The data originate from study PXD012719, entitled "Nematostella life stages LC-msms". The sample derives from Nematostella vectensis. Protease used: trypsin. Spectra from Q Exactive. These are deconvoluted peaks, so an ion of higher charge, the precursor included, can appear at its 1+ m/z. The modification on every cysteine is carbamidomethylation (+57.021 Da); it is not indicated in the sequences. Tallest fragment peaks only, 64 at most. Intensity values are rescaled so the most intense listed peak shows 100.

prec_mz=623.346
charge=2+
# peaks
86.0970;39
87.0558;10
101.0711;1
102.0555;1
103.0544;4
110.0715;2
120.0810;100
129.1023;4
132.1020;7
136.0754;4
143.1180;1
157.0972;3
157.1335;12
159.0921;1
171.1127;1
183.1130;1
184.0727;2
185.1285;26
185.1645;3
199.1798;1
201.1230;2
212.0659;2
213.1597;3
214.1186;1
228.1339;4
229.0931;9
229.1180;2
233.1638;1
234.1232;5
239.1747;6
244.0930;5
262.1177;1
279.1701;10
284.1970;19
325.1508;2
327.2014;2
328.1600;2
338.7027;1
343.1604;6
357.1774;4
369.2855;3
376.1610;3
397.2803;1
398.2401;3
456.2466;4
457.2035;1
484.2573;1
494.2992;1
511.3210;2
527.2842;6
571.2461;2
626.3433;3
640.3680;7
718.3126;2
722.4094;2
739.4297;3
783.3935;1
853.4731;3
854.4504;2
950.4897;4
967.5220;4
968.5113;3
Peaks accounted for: imm. F 120.08, imm. L/I 86.10, b(2) 185.13, b(3) 284.20, a(2) 157.13, imm. N 87.06, y(2) 279.17, NN internal 229.09, b(6) 640.37, y(1) 132.10, NEV internal 343.16, NF-CO internal 234.12, NE internal 244.09, VINE internal 456.25, b(9)-NH3 950.49, IN internal 228.13, b(9) 967.52, INE internal 357.18, AVIN internal 398.24, NNF internal 376.16, a(4) 369.29, b(8) 853.47, VI-CO internal 185.16, b(7) 739.43, VI internal 213.16, VNN internal 328.16, b(5) 511.32, b(7)-NH3 722.41, EV internal 229.12, NEV-H2O internal 325.15, EV-CO internal 201.12, VIN internal 327.20, VN internal 214.12, AV internal 171.11, NF internal 262.12, b(4) 397.28, imm. E 102.06, NEVN internal 457.20, b(5)-NH3 494.30, AV-CO internal 143.12
Possible identities:
1. IAVINEVNNFL (confidence 99%)
Intensity explained: 86%
Protein match: Uncharacterized protein (NEMVEDRAFT_v1g236715, A7RX67)
Location: 126-136